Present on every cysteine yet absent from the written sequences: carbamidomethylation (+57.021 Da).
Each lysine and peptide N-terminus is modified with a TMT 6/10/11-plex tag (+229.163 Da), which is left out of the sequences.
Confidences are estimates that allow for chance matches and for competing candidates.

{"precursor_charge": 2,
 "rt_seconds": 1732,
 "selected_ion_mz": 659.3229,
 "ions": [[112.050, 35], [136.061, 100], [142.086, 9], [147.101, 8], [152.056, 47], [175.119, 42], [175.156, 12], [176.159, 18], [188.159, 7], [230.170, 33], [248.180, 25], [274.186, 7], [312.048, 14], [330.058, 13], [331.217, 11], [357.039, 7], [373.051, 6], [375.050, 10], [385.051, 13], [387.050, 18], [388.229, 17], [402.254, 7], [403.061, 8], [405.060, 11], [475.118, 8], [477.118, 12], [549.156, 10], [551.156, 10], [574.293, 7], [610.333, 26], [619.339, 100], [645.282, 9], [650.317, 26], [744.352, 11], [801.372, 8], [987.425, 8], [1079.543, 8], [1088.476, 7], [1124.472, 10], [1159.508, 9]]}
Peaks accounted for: 175.119: y1 +R, 274.186: y2 +V, 388.229: y3 +N, 574.293: y5 +GE, 987.425: y8 +AY(+79.97)V, 331.217: b1 +T, 402.254: b2 +A, 645.282: b3 +Y(+79.97), 744.352: b4 +V, 801.372: b5 +G, 610.333: prec-98^2, 650.317: prec-18^2, 230.170: whole tag
First choice: TAY(+79.97)VGENVR
Certainty: very high
Mods: phosphorylation on Y3 | Calculated monoisotopic mass: 1316.6329 Da | Precursor mass error: -1.2 ppm | Residues whose order the peaks leave open: none

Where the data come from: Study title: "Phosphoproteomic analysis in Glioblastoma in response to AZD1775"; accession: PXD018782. Organism of origin: Homo sapiens. Conditions of this sample: strain: patient-derived xenograft line GBM12; material: glioblastoma xenograft tumour tissue; health: glioblastoma; method: TMT10plex labelling. The enzyme used for digestion was trypsin. Fragmentation was done with HCD.